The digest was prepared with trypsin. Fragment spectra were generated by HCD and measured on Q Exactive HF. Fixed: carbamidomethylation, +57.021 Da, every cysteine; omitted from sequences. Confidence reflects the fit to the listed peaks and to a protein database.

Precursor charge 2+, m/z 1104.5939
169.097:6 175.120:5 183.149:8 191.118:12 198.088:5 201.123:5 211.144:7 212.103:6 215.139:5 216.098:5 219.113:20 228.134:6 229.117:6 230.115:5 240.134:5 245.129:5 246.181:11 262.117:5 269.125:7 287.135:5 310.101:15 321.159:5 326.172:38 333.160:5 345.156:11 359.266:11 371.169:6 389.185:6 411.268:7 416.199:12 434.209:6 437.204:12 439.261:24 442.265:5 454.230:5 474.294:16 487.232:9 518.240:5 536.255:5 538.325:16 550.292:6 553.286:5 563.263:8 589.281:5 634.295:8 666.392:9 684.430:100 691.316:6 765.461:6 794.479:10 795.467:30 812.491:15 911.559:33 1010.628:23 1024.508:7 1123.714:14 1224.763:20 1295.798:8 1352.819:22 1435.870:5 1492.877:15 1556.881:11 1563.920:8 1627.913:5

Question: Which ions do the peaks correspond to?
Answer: 684.430: y6 | 326.172: internal-PLD | 911.559: y8 | 795.467: y7-NH3 | 1010.628: y9 | 1352.819: y13 | 1224.763: y11 | 219.113: b2 | 474.294: y4 | 538.325: internal-PLDLV | 812.491: y7 | 1492.877: y15-CH4SO | 1123.714: y10 | 191.118: a2 | 359.266: y3 | 246.181: y2 | 1556.881: y15 | 794.479: y7-H2O | 1563.920: y16-CH4SO | 563.263: b6-H2O | 634.295: b7-H2O | 183.149: internal-PL-CO | 1295.798: y12 | 211.144: internal-PL | 228.134: internal-VQ | 229.117: internal-LD | 691.316: b8-H2O | 212.103: internal-GTA-H2O | 333.160: internal-AFGG | 198.088: internal-GGT-H2O | 262.117: internal-FGG | 1627.913: y16 | 201.123: internal-LD-CO | 287.135: internal-GGTA | 216.098: internal-GGT | 215.139: internal-TL | 230.115: internal-GTA | 454.230: internal-QPLD

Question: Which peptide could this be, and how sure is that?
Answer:
#1 FAFGGTAGM(+15.99)GATLVVQPLDLVK: very high